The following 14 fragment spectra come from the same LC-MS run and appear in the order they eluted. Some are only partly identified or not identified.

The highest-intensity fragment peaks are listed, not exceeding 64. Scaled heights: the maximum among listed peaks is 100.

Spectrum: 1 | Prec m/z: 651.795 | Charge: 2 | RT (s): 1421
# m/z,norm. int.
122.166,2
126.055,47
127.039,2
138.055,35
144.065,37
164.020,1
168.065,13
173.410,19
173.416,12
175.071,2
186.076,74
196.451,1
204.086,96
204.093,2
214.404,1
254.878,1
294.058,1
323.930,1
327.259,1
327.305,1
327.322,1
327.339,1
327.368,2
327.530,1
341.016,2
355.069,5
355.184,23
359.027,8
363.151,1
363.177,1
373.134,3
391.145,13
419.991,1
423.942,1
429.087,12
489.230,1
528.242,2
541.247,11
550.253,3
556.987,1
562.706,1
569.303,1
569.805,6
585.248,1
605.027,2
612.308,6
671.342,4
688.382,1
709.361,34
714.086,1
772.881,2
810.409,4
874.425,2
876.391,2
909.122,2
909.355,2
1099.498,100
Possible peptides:
- SSDTPPPGGER + O-linked sugar of composition HexNAc1 (+203.079 Da) (site open) 0.90
Peak annotations: 612.31 [y6], 709.36 [y7], 355.18 [y7++], 810.41 [y8], 175.07 [b2], 391.15 [b4], 585.25 [b6], 373.13 [b4-H2O], 363.15 [a4], 138.06 [HexNAc fragment oxonium], 144.07 [HexNAc fragment oxonium], 168.07 [HexNAc-2H2O oxonium], 186.08 [HexNAc-H2O oxonium], 204.09 [HexNAc oxonium], 550.25 [Y0++], 1099.50 [Y0]

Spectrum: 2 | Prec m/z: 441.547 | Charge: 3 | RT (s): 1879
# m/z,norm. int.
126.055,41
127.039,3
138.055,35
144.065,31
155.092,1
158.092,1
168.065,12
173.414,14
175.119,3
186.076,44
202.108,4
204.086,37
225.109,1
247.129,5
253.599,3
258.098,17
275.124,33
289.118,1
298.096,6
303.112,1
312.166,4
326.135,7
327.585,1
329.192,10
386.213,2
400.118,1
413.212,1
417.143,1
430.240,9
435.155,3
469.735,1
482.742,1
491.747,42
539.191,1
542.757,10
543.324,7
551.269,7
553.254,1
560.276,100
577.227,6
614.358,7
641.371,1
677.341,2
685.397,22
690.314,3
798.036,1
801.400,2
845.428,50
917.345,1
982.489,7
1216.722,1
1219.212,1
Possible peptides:
- HHC[Carbamidomethyl]AAIT[Glycan:O-HexNAc1]PGR 0.90
Calculated monoisotopic mass: 1321.6197 Da
Peak annotations: 175.12 [y1], 329.19 [y3], 430.24 [y4], 543.32 [y5], 614.36 [y6], 685.40 [y7], 845.43 [y8], 982.49 [y9], 491.75 [y9++], 275.12 [b2], 435.16 [b3], 253.60 [b4++], 577.23 [b5], 289.12 [b5++], 690.31 [b6], 158.09 [y1-NH3], 312.17 [y3-NH3], 413.21 [y4-NH3], 482.74 [y9-H2O++], 417.14 [b3-H2O], 247.13 [a2], 138.06 [HexNAc fragment oxonium], 144.07 [HexNAc fragment oxonium], 168.07 [HexNAc-2H2O oxonium], 186.08 [HexNAc-H2O oxonium], 204.09 [HexNAc oxonium], 560.28 [Y0++], 298.10 [internal-HC[Carbamidomethyl]], 303.11 [internal-C[Carbamidomethyl]AA]

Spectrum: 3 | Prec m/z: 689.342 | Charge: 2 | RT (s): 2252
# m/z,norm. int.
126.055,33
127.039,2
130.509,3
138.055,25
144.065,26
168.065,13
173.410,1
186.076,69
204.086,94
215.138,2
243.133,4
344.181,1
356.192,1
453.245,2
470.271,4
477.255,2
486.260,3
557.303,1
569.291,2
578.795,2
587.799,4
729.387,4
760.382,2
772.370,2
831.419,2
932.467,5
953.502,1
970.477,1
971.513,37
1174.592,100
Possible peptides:
- LETASPPTR, carrying O-linked sugar of composition HexNAc2 (+406.159 Da) at an undetermined site 0.90
Peak annotations: 470.27 [y4], 557.30 [y5], 729.39 [y7], 243.13 [b2], 344.18 [b3], 356.19 [y3-NH3], 453.25 [y4-NH3], 215.14 [a2], 138.06 [HexNAc fragment oxonium], 144.07 [HexNAc fragment oxonium], 168.07 [HexNAc-2H2O oxonium], 186.08 [HexNAc-H2O oxonium], 204.09 [HexNAc oxonium], 486.26 [Y0++], 587.80 [Y1++], 971.51 [Y0], 1174.59 [Y1]

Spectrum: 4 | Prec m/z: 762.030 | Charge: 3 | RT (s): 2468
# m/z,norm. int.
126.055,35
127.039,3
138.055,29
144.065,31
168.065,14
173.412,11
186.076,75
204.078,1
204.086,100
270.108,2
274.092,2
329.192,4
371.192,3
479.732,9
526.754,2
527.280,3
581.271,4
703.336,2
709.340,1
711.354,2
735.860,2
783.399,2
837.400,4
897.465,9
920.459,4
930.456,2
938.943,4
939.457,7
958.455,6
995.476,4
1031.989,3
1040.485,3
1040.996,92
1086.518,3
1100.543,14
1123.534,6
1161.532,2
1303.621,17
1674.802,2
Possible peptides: unassigned

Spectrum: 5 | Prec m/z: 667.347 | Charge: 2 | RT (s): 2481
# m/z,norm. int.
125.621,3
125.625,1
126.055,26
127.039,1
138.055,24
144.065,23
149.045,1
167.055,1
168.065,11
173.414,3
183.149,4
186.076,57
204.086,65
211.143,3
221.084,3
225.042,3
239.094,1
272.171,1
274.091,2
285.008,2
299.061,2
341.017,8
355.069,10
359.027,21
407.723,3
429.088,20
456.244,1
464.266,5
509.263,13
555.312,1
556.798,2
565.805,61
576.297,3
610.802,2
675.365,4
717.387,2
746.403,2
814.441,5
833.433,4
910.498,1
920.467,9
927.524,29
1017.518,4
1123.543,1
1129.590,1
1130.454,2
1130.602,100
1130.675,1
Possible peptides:
- LPSSAVTPR with O-linked sugar of composition HexNAc2 (+406.159 Da); the site is not settled 0.90
Peak annotations: 272.17 [y2], 717.39 [y7], 814.44 [y8], 407.72 [y8++], 211.14 [b2], 456.24 [b5], 555.31 [b6], 183.15 [a2], 138.06 [HexNAc fragment oxonium], 144.07 [HexNAc fragment oxonium], 168.07 [HexNAc-2H2O oxonium], 186.08 [HexNAc-H2O oxonium], 204.09 [HexNAc oxonium], 464.27 [Y0++], 565.81 [Y1++], 927.52 [Y0], 1130.60 [Y1]

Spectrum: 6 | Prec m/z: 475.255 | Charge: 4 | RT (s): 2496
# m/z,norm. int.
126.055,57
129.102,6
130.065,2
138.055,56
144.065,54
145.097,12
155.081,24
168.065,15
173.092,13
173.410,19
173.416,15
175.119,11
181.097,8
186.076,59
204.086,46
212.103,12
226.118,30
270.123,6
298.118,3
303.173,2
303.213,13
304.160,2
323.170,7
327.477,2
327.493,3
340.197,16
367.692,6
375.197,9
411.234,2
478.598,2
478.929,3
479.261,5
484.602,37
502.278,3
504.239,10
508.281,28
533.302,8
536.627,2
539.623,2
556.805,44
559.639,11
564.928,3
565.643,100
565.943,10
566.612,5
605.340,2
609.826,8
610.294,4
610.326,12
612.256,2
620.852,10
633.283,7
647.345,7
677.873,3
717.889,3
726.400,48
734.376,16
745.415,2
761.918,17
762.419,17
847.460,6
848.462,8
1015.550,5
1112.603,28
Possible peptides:
- ATAPNKPPALSNTEKR, carrying O-linked sugar of composition HexNAc1 (+203.079 Da) at an undetermined site 0.90
Peak annotations: 175.12 [y1], 303.21 [y2], 533.30 [y4], 647.35 [y5], 734.38 [y6], 367.69 [y6++], 847.46 [y7], 1015.55 [y9], 508.28 [y9++], 1112.60 [y10], 556.81 [y10++], 620.85 [y11++], 677.87 [y12++], 726.40 [y13++], 484.60 [y13+++], 761.92 [y14++], 173.09 [b2], 848.46 [b9], 717.89 [y13-NH3++], 155.08 [b2-H2O], 226.12 [b3-H2O], 323.17 [b4-H2O], 145.10 [a2], 138.06 [HexNAc fragment oxonium], 144.07 [HexNAc fragment oxonium], 168.07 [HexNAc-2H2O oxonium], 186.08 [HexNAc-H2O oxonium], 204.09 [HexNAc oxonium], 565.64 [Y0+++], 212.10 [internal-PN], 340.20 [internal-PNK], 411.23 [internal-APNK], 605.34 [internal-PNKPPA], 762.42 [y14++ M+1]

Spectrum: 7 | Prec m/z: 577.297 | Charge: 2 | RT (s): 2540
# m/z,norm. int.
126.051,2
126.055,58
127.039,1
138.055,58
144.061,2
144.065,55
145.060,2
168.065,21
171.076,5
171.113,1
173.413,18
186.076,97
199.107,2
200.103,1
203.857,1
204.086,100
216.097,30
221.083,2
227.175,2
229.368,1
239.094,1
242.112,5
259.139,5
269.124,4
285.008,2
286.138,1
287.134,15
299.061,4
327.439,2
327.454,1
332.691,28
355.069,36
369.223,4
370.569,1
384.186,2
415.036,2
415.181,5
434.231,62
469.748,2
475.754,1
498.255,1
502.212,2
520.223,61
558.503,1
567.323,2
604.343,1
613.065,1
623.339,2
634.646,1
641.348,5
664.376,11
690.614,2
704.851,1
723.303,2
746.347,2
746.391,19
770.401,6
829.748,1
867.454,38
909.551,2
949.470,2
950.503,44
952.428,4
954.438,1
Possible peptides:
- SGAAPPTPPR with O-linked sugar of composition HexNAc1 (+203.079 Da); the site is not settled 0.90
Peak annotations: 369.22 [y3], 567.32 [y5], 664.38 [y6], 332.69 [y6++], 145.06 [b2], 216.10 [b3], 287.13 [b4], 384.19 [b5], 269.12 [b4-H2O], 259.14 [a4], 138.06 [HexNAc fragment oxonium], 144.07 [HexNAc fragment oxonium], 168.07 [HexNAc-2H2O oxonium], 186.08 [HexNAc-H2O oxonium], 204.09 [HexNAc oxonium], 475.75 [Y0++], 950.50 [Y0], 171.11 [internal-PT-CO], 199.11 [internal-PT], 200.10 [internal-GAA]

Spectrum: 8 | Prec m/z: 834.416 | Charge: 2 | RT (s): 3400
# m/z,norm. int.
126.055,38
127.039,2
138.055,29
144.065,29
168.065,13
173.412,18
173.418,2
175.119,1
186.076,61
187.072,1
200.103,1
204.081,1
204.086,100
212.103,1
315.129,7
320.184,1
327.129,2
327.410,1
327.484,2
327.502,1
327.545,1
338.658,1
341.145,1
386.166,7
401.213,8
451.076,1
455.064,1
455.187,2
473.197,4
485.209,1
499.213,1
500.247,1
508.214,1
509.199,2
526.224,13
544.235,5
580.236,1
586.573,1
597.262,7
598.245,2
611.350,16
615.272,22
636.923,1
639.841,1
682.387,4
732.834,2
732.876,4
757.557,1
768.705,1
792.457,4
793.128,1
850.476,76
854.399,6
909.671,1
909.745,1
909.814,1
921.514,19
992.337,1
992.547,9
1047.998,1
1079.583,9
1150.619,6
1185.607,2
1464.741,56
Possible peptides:
- DAQAS[Glycan:O-HexNAc1]AAPAAPLPER 0.90
Calculated monoisotopic mass: 1666.8162 Da
Peak annotations: 175.12 [y1], 401.21 [y3], 611.35 [y5], 682.39 [y6], 850.48 [y8], 921.51 [y9], 992.55 [y10], 1079.58 [y11], 1150.62 [y12], 639.84 [y13++], 187.07 [b2], 315.13 [b3], 386.17 [b4], 473.20 [b5], 544.24 [b6], 615.27 [b7], 854.40 [b10], 455.19 [b5-H2O], 526.22 [b6-H2O], 597.26 [b7-H2O], 598.25 [b7-NH3], 138.06 [HexNAc fragment oxonium], 144.07 [HexNAc fragment oxonium], 168.07 [HexNAc-2H2O oxonium], 186.08 [HexNAc-H2O oxonium], 204.09 [HexNAc oxonium], 732.88 [Y0++], 1464.74 [Y0], 200.10 [internal-AQ]

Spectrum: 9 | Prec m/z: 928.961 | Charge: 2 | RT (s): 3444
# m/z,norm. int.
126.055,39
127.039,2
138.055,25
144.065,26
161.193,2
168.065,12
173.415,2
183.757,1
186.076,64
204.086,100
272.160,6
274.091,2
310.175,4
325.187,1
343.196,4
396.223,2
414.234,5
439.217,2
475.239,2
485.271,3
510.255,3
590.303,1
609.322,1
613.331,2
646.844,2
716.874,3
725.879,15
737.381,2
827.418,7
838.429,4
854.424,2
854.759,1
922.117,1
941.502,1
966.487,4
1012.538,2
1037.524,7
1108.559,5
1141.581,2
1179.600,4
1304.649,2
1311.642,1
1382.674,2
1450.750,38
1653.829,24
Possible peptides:
- SALAAAQTQVAEYK plus O-linked sugar of composition HexNAc2 (+406.159 Da), site not determined 0.90
Peak annotations: 310.18 [y2], 439.22 [y3], 510.26 [y4], 609.32 [y5], 737.38 [y6], 838.43 [y7], 966.49 [y8], 1037.52 [y9], 1108.56 [y10], 1179.60 [y11], 590.30 [y11++], 646.84 [y12++], 272.16 [b3], 343.20 [b4], 414.23 [b5], 485.27 [b6], 613.33 [b7], 941.50 [b10], 1012.54 [b11], 1141.58 [b12], 1304.65 [b13], 325.19 [b4-H2O], 396.22 [b5-H2O], 138.06 [HexNAc fragment oxonium], 144.07 [HexNAc fragment oxonium], 168.07 [HexNAc-2H2O oxonium], 186.08 [HexNAc-H2O oxonium], 204.09 [HexNAc oxonium], 725.88 [Y0++], 827.42 [Y1++], 1450.75 [Y0], 1653.83 [Y1]

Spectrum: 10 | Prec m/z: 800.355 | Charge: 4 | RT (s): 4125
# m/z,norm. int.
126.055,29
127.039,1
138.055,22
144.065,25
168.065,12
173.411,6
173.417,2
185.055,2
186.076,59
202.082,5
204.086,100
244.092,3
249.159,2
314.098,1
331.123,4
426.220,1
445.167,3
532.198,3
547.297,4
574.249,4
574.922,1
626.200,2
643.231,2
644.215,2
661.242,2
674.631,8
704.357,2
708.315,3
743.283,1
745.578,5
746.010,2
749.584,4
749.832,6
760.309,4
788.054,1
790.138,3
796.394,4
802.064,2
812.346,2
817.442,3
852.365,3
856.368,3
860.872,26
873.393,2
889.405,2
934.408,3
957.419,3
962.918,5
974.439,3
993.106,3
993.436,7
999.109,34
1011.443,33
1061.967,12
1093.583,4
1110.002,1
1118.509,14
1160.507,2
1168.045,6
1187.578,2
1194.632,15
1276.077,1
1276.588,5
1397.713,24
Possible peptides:
- SNENSEVITPGFPPNHDQGEQYEHNR + O-linked sugar of composition HexNAc1 (+203.079 Da) (site open) 0.90
Peak annotations: 426.22 [y3], 1160.51 [y9], 812.35 [y13++], 860.87 [y14++], 574.25 [y14+++], 934.41 [y15++], 962.92 [y16++], 1011.44 [y17++], 674.63 [y17+++], 1061.97 [y18++], 708.32 [y18+++], 1118.51 [y19++], 746.01 [y19+++], 1168.05 [y20++], 1276.08 [y22++], 202.08 [b2], 331.12 [b3], 445.17 [b4], 532.20 [b5], 661.24 [b6], 760.31 [b7], 873.39 [b8], 974.44 [b9], 852.37 [y14-NH3++], 1110.00 [y19-NH3++], 185.06 [b2-NH3], 314.10 [b3-NH3], 643.23 [b6-H2O], 644.22 [b6-NH3], 743.28 [b7-NH3], 856.37 [b8-NH3], 957.42 [b9-NH3], 138.06 [HexNAc fragment oxonium], 144.07 [HexNAc fragment oxonium], 168.07 [HexNAc-2H2O oxonium], 186.08 [HexNAc-H2O oxonium], 204.09 [HexNAc oxonium], 749.58 [Y0++++], 999.11 [Y0+++], 244.09 [internal-NE], 749.83 [Y0++++ M+1]

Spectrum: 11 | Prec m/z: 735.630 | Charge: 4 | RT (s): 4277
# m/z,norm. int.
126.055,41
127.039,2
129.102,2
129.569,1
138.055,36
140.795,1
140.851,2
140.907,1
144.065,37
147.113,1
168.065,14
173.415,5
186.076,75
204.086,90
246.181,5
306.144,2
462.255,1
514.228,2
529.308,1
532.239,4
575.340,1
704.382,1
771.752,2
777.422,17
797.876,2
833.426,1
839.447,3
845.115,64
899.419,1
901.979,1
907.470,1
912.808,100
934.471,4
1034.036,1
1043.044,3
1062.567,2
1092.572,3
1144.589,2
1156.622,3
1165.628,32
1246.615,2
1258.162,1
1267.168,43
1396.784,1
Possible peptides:
- GLTTRPGSGLTNIKTEEISEVK with O-linked sugar of composition HexNAc3 (+609.238 Da) (unlocalised) 0.90
Peak annotations: 147.11 [y1], 246.18 [y2], 462.26 [y4], 575.34 [y5], 704.38 [y6], 833.43 [y7], 934.47 [y8], 1062.57 [y9], 529.31 [b5], 1396.78 [b14], 1043.04 [b20++], 1092.57 [b21++], 129.10 [y1-H2O], 1034.04 [b20-H2O++], 138.06 [HexNAc fragment oxonium], 144.07 [HexNAc fragment oxonium], 168.07 [HexNAc-2H2O oxonium], 186.08 [HexNAc-H2O oxonium], 204.09 [HexNAc oxonium], 777.42 [Y0+++], 845.12 [Y1+++], 1165.63 [Y0++], 1267.17 [Y1++]

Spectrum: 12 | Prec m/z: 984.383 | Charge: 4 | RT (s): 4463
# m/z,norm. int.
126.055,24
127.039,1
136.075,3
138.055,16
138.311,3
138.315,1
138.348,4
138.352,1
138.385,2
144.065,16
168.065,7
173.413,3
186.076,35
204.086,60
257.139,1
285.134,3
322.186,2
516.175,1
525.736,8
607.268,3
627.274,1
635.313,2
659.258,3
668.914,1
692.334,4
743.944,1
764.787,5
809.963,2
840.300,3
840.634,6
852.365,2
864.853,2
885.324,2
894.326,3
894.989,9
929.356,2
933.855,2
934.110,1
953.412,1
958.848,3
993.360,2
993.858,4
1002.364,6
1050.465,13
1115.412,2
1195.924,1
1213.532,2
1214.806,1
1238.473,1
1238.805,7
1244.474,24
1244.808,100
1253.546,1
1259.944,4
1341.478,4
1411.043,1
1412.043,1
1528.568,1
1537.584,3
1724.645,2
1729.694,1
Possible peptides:
- HFVC[Carbamidomethyl]DHDRDC[Carbamidomethyl]ADGSDESPEC[Carbamidomethyl]EYPTC[Carbamidomethyl]GPSEFR + O-linked sugar of composition HexNAc1 (+203.079 Da) (site open) 0.90
Peak annotations: 322.19 [y2], 635.31 [y5], 692.33 [y6], 852.37 [y7], 953.41 [y8], 1050.47 [y9], 525.74 [y9++], 1213.53 [y10], 607.27 [y10++], 864.85 [y14++], 1411.04 [y24++], 285.13 [b2], 659.26 [b5], 1528.57 [b12], 764.79 [b12++], 894.33 [b15++], 958.85 [b16++], 1002.36 [b17++], 1115.41 [b19++], 743.94 [b19+++], 1259.94 [b21++], 840.30 [b21+++], 1341.48 [b22++], 885.32 [b15-H2O++], 993.36 [b17-H2O++], 993.86 [b17-NH3++], 257.14 [a2], 138.06 [HexNAc fragment oxonium], 144.07 [HexNAc fragment oxonium], 168.07 [HexNAc-2H2O oxonium], 186.08 [HexNAc-H2O oxonium], 204.09 [HexNAc oxonium], 1244.47 [Y0+++], 516.18 [internal-PEC[Carbamidomethyl]E], 136.08 [imm(Y)], 840.63 [b21+++ M+1], 1244.81 [Y0+++ M+1]

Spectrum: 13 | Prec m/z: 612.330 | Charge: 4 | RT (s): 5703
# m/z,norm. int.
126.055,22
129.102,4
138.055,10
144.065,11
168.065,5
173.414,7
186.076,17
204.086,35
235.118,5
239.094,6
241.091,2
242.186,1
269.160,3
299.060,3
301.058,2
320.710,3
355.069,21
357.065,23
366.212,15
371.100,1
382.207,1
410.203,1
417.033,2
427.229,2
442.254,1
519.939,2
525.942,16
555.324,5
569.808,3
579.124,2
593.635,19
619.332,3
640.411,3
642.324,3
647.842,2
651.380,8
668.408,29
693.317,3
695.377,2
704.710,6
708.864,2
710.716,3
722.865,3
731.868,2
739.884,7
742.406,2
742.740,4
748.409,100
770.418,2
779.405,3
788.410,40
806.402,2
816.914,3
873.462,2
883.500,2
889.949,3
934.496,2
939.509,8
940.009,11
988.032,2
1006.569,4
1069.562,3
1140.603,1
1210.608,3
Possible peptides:
- KLQQGIPPS[Glycan:O-HexNAc1]GPAGELKFEPHI 0.90
Calculated monoisotopic mass: 2445.2904 Da
Peak annotations: 269.16 [y2], 366.21 [y3], 642.32 [y5], 770.42 [y6], 883.50 [y7], 442.25 [y7++], 1069.56 [y9], 1140.60 [y10], 619.33 [y11++], 647.84 [y12++], 739.88 [y14++], 788.41 [y15++], 525.94 [y15+++], 873.46 [y17++], 242.19 [b2], 555.32 [b5], 668.41 [b6], 1006.57 [b10], 939.51 [b18++], 988.03 [b19++], 704.71 [b20+++], 779.41 [y15-H2O++], 651.38 [b6-NH3], 640.41 [a6], 138.06 [HexNAc fragment oxonium], 144.07 [HexNAc fragment oxonium], 168.07 [HexNAc-2H2O oxonium], 186.08 [HexNAc-H2O oxonium], 204.09 [HexNAc oxonium], 748.41 [Y0+++], 235.12 [internal-PH], 410.20 [internal-PSGPA], 427.23 [internal-LQQG], 940.01 [b18++ M+1]

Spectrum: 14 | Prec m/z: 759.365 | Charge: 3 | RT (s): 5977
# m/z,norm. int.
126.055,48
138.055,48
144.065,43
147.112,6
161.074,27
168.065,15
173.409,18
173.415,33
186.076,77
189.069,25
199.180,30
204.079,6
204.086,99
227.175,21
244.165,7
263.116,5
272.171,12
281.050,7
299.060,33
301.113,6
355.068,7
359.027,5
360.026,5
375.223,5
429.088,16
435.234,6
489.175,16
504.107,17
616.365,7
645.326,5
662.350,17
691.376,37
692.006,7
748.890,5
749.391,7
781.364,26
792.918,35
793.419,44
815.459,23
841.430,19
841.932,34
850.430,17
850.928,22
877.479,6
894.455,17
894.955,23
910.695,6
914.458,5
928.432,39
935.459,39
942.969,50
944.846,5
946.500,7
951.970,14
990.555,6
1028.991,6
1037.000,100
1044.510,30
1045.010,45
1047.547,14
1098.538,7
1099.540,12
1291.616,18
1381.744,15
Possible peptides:
- GMGQDPFFLSKPSSFPK, carrying O-linked sugar of composition HexNAc2 (+406.159 Da) at an undetermined site 0.90
Peak annotations: 147.11 [y1], 244.17 [y2], 662.35 [y6], 877.48 [y8], 990.56 [y9], 1381.74 [y12], 691.38 [y12++], 748.89 [y13++], 841.43 [y15++], 189.07 [b2], 489.18 [b5], 645.33 [y6-NH3], 161.07 [a2], 138.06 [HexNAc fragment oxonium], 144.07 [HexNAc fragment oxonium], 168.07 [HexNAc-2H2O oxonium], 186.08 [HexNAc-H2O oxonium], 204.09 [HexNAc oxonium], 935.46 [Y0++], 1037.00 [Y1++], 301.11 [internal-GQD], 749.39 [y13++ M+1], 841.93 [y15++ M+1]

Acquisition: The sample was taken from Homo sapiens. Recorded for this sample: material: cells; extract: tryptic digest, VVA lectin enrichment (Tn glycopeptides). Proteolysis was carried out with trypsin. These are HCD spectra acquired on Orbitrap Fusion.